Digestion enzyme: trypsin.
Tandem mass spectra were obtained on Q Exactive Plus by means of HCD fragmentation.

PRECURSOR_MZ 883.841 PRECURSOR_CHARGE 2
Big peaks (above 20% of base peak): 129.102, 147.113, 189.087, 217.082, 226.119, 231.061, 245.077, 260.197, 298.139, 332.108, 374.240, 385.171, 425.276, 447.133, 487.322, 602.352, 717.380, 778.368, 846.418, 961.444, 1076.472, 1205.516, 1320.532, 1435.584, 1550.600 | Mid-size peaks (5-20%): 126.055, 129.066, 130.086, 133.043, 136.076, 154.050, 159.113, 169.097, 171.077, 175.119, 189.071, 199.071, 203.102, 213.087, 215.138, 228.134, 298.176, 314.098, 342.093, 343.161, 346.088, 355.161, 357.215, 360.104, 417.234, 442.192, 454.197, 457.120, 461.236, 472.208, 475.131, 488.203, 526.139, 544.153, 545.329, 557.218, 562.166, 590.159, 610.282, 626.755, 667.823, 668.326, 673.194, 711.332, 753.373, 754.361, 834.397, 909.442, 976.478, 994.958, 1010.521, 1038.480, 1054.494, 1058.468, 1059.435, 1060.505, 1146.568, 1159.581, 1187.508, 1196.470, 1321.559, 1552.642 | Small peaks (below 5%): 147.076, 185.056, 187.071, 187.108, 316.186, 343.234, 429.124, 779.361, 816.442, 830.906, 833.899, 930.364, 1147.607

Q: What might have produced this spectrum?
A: SEDDDEDDEDDINIK
Conf.: 99%

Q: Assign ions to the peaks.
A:
129.102	y1-H2O
130.086	y1-NH3
147.113	y1
189.087	a2
199.071	b2-H2O
217.082	b2
228.134	internal IN
231.061	internal DD
245.077	internal ED
260.197	y2
314.098	b3-H2O
332.108	b3
342.093	internal EDD-H2O
343.161	internal DIN
346.088	internal DDD
357.215	y3-NH3
360.104	internal EDD
374.240	y3
429.124	b4-H2O
447.133	b4
475.131	internal EDDD
487.322	y4
544.153	b5-H2O
562.166	b5
602.352	y5
673.194	b6-H2O
717.380	y6
846.418	y7
961.444	y8
1058.468	y9-H2O
1059.435	y9-NH3
1076.472	y9
1187.508	y10-H2O
1205.516	y10
1320.532	y11
1435.584	y12
1550.600	y13

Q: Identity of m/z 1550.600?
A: That peak, m/z 1550.600, is y13: the last 13 residues (DDDEDDEDDINIK), charge 1+.

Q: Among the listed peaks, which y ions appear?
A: y1, y2, y3, y4, y5, y6, y7, y8, y9, y10, y11, y12 and y13.

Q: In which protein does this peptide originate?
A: DNA-directed RNA polymerase subunit (GL50803_0089347, E2RTQ5, Giardia intestinalis), residues 1510 to 1524.

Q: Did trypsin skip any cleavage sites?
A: None were missed.